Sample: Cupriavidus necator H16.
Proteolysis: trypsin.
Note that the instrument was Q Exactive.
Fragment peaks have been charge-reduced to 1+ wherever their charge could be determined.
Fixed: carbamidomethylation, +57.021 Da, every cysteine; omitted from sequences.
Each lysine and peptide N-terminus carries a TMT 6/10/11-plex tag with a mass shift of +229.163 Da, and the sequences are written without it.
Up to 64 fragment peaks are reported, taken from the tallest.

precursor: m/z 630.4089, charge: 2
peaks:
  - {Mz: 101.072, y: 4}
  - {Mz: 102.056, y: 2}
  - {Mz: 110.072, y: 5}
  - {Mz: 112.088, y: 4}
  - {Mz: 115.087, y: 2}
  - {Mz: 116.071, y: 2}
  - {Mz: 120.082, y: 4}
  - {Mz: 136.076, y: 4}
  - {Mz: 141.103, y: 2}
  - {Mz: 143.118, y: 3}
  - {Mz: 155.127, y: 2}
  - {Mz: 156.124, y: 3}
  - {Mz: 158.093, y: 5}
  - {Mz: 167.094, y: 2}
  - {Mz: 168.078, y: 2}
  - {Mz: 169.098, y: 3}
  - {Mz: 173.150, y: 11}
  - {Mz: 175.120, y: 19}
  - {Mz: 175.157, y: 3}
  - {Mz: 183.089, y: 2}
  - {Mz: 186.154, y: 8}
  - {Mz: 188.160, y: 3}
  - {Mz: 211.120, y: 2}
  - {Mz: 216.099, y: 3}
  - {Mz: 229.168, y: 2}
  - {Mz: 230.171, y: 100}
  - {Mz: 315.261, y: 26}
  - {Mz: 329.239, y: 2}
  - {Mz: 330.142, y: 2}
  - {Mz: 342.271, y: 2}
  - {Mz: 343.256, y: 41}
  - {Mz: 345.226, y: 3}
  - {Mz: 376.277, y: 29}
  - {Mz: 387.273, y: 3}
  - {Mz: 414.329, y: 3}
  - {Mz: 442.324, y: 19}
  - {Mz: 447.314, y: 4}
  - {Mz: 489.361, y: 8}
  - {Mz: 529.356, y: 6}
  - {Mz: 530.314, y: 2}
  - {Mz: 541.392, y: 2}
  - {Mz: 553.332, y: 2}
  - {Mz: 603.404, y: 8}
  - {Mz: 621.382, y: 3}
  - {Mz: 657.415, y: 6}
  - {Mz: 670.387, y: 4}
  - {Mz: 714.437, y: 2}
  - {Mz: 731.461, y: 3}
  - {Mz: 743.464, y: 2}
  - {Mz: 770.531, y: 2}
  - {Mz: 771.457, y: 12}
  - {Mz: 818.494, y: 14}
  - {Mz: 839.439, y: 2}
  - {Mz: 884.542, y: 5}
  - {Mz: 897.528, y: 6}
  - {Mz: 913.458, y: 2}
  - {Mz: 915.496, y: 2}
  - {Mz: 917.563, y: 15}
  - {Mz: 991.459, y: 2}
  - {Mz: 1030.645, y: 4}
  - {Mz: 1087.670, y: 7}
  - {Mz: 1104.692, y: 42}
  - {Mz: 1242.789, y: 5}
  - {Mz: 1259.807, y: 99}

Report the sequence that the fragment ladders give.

Taking the precursor at m/z 630.4089 with its charge of 2+, we get a neutral mass of 1258.803 Da.

y series, C-terminal end first, starting from the mass of water plus a proton (19.018):
y1 376.277: +357.259 = K(+229.16)
y2 489.361: +113.084 = L/I
y3 603.404: +114.043 = N
y4 731.461: +128.057 = Q
y5 818.494: +87.033 = S
y6 917.563: +99.069 = V
From: last y ion; to: whole peptide (MH+); difference: 342.25 = L/I with the terminal +229.16

We read the b series from the N-terminus, starting from a proton (1.007):
b1 343.256: +342.249 = L/I with the terminal +229.16
b2 442.324: +99.068 = V
b3 529.356: +87.032 = S
b4 657.415: +128.059 = Q
b5 771.457: +114.042 = N
b6 884.542: +113.085 = L/I
Gap from the last b ion to MH+ - H2O: 357.26 = K(+229.16)

The peptide assignment is IVSQNIK, for which the calculated mass is 1258.801 Da. Telling L from I takes more than these masses.

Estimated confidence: almost certain
Peak assignments:
m/z 101.072: imm(Q)
m/z 230.171: tag ion
m/z 315.261: a1
m/z 330.142: int. SQN
m/z 343.256: b1
m/z 376.277: y1
m/z 414.329: a2
m/z 442.324: b2
m/z 489.361: y2
m/z 529.356: b3
m/z 603.404: y3
m/z 657.415: b4
m/z 714.437: y4-NH3
m/z 731.461: y4
m/z 743.464: a5
m/z 771.457: b5
m/z 818.494: y5
m/z 884.542: b6
m/z 917.563: y6
m/z 1259.807: precursor